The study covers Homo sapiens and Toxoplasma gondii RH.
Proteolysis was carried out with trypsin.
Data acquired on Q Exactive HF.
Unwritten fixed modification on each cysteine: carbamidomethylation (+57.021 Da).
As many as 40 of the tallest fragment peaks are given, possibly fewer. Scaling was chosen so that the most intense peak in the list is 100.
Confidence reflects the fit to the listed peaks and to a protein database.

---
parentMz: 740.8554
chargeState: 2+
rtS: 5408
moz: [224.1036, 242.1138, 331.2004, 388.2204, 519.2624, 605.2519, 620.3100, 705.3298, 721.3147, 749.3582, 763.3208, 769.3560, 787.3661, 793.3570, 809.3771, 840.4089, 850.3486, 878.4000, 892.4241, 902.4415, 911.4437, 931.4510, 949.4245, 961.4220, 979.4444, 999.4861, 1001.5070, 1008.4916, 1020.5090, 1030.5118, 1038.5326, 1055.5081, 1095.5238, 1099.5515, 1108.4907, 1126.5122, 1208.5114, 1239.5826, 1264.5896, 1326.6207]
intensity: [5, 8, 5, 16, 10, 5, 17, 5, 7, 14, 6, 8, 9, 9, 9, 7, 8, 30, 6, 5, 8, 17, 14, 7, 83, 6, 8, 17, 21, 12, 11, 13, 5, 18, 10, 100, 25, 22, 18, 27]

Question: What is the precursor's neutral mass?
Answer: Mass (neutral) 1479.696 Da, computed as (m/z − 1.00728) × 2.

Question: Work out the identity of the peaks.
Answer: 331.2004 y3 +PSK | 388.2204 y4 +G | 519.2624 y5 +M | 620.3100 y6 +T | 749.3582 y7 +E | 878.4000 y8 +E | 979.4444 y9 +T | 1126.5122 y10 +F | 1239.5826 y11 +L | 1326.6207 y12 +S | 242.1138 b3 +GPS | 961.4220 y9-H2O | 1108.4907 y10-H2O | 224.1036 b3-H2O

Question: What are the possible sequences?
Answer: GPSLFTEETMGPSK - very high, 99%

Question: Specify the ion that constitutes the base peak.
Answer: The ion y10 accounts for m/z 1126.5122: the last 10 residues (FTEETMGPSK), charge 1+.